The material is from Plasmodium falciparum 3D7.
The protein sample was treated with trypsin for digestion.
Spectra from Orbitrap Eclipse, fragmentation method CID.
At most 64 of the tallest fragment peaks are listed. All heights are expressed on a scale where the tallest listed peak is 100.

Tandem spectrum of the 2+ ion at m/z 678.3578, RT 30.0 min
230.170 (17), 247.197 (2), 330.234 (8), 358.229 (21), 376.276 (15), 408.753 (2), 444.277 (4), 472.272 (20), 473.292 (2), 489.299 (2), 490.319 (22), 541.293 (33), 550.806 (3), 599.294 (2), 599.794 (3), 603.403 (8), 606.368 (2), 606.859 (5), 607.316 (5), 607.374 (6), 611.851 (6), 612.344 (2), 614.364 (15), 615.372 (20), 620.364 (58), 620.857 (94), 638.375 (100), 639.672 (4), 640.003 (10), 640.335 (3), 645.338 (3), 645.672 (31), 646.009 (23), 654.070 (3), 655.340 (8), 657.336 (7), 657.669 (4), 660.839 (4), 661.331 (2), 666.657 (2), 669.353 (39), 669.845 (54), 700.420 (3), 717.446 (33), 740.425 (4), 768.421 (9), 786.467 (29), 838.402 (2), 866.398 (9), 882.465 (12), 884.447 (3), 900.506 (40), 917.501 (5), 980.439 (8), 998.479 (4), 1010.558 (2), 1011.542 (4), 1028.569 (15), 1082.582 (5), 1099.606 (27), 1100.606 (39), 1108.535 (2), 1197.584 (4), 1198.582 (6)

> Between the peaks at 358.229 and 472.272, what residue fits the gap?
Difference 114.043, in line with asparagine (N) (residue mass 114.043).

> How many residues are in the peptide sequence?
Peptide length = 7 residues.

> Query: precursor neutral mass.
1354.701 Da; that is (m/z − 1.00728) times 2.

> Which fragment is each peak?
376.276,y1 +K(tmt)
490.319,y2 +N
603.403,y3 +I
717.446,y4 +N
884.447,y5 +S(ph)
998.479,y6 +N
358.229,b1 +(tmt)-Q
472.272,b2 +N
866.398,b5 +S(ph)NI
980.439,b6 +N
473.292,y2-NH3
700.420,y4-NH3
786.467,y5-H3PO4
900.506,y6-H3PO4
541.293,b3-H3PO4
655.340,b4-H3PO4
768.421,b5-H3PO4
882.465,b6-H3PO4
330.234,a1
444.277,a2
838.402,a5
669.353,parent-H2O 2+
669.845,parent-NH3 2+
230.170,cleaved tag

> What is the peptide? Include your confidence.
  (tmt)-QNS(ph)NINK(tmt)	very strong

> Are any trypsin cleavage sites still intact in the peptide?
None present.

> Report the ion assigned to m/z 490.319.
m/z 490.319: y2, the last 2 residues (NK), charge 1+.

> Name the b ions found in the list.
b1, b2, b5 and b6.